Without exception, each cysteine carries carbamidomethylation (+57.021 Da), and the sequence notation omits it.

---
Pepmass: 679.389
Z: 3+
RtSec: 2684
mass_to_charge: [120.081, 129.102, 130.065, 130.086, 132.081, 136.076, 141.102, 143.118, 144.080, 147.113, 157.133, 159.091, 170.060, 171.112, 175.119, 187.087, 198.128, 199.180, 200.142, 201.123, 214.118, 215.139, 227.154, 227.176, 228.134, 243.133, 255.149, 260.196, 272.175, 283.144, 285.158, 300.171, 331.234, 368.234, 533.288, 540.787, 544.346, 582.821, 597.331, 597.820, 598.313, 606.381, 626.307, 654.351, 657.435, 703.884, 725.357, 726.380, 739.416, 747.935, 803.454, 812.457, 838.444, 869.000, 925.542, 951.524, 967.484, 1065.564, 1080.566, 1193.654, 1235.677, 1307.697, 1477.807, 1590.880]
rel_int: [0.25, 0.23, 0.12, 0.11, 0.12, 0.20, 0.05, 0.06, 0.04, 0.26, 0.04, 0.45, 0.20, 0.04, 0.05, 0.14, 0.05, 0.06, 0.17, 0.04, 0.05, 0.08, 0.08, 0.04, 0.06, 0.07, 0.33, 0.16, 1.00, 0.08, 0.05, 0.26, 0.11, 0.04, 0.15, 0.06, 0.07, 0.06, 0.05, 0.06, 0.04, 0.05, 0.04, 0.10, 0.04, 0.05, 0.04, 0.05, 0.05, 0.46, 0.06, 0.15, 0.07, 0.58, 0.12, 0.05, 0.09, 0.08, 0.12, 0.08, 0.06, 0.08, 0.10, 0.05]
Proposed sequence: WILEPADRDAVLINVAIK, 99%
Modifications: none | Calculated monoisotopic mass: 2035.1466 Da | Share of listed intensity explained: 57% | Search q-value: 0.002 | Neutral mass: 2035.145 Da
Assigned peaks: y1 (147.113); y2 (260.196); y3 (331.234); y5 (544.346); y6 (657.435); y11(2+) (606.381); y14(2+) (747.935); y15(2+) (812.457); y16(2+) (869.000); y17(2+) (925.542); b2 (300.171); y1-H2O (129.102); y1-NH3 (130.086); y14-NH3(2+) (739.416); y15-H2O(2+) (803.454); a2 (272.175); AV-CO internal (143.118); AV internal (171.112); IL-CO internal (199.180); NV internal (214.118); LE-CO internal (215.139); IL internal (227.176); IN internal (228.134); LE internal (243.133); NVA internal (285.158); Imm-W (159.091)

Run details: Proteins were subjected to digestion with trypsin. Tandem mass spectra were obtained on Q Exactive HF by means of HCD fragmentation.